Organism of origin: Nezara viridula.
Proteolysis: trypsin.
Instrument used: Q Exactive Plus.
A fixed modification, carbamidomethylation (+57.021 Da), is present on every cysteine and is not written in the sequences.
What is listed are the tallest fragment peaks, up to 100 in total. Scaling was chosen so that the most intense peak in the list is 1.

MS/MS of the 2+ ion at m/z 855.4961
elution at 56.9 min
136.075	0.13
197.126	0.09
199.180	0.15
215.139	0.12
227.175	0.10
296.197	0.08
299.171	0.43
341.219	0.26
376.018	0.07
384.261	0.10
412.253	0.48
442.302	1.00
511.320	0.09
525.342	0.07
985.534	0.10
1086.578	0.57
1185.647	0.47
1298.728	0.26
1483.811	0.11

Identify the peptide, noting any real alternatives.
  ILNALVTEDWLPVVK (almost certain)

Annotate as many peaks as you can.
197.126 = internal-PV, 199.180 = a2, 227.175 = b2, 296.197 = internal-PVV, 299.171 = internal-LNA, 341.219 = b3, 384.261 = a4, 412.253 = b4, 442.302 = y4, 525.342 = b5, 985.534 = y8, 1086.578 = y9, 1185.647 = y10, 1298.728 = y11, 1483.811 = y13